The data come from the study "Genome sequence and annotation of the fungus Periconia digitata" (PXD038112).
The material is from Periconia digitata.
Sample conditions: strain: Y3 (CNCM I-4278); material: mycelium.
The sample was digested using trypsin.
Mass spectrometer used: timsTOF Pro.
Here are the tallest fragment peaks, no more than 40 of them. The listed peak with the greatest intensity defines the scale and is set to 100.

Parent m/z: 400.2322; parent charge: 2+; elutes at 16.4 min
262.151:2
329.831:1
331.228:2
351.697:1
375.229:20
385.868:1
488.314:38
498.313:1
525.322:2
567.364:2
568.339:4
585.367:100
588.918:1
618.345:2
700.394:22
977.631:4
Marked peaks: [(262.151, "y2"), (375.229, "y3"), (488.314, "y4"), (585.367, "y5"), (700.394, "y6"), (567.364, "y5-18"), (568.339, "y5-17")]
Best hit: VDPLISR
Probability: 0.99
Molecular formula: C35H62N10O11 | Calculated mass: 798.4600 Da | Precursor error: -12.6 ppm | Share of listed intensity explained: 93% | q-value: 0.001 | Source protein: Iron-sulfur cluster biogenesis chaperone, mitochondrial (PDIGIT_LOCUS10318, A0A9W4UK86) | Position in protein: 350-356